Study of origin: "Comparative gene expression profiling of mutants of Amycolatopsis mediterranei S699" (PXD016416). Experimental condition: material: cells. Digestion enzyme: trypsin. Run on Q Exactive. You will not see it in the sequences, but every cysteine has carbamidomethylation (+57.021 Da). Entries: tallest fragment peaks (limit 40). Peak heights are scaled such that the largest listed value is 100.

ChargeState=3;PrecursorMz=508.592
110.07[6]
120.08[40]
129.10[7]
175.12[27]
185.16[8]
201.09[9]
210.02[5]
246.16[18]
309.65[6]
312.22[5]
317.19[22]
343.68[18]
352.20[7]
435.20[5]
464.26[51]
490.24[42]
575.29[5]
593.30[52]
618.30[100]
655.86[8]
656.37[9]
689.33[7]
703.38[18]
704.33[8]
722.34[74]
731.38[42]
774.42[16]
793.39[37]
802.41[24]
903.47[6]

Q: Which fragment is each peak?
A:
y1+ 175.12
y2+ 246.16
y3+ 317.19
y4+ 464.26
y5+ 593.30
y6+ 722.34
y7+ 793.39
b4+ 490.24
b5+ 618.30
b5++ 309.65
b6+ 731.38
b7+ 802.41
y6-H2O+ 704.33
a6+ 703.38
a7+ 774.42
internal AE 201.09
imm(F) 120.08

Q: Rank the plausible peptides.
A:
1. FRADQLAEEFAAR (99%)

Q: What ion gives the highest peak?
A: Ion b5+ is the peak at m/z 618.30: the first 5 residues (FRADQ), charge 1+.

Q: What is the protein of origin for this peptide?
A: Glycine--tRNA ligase (glyQS, A0A9R0P2W5), residues 98 to 110.

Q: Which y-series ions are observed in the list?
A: y1, y2, y3, y4, y5, y6 and y7.